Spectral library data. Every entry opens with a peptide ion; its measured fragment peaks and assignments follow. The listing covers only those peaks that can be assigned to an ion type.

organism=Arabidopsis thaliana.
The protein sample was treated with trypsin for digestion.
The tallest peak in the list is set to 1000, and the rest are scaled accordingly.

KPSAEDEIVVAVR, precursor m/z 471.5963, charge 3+
> 158.093 49 [y1-NH3],
> 171.113 59 [internal-VA],
> 175.119 181 [y1],
> 185.165 89 [internal-IV-CO],
> 213.159 50 [internal-IV],
> 245.077 56 [internal-ED],
> 270.179 64 [internal-VVA],
> 274.187 88 [y2],
> 345.224 500 [y3],
> 427.266 67 [y4-NH3],
> 444.292 1000 [y4],
> 543.361 948 [y5],
> 628.292 185 [b6],
> 656.449 143 [y6],
> 757.336 807 [b7],
> 870.417 564 [b8],
> 969.490 88 [b9]
Probability correct: 99%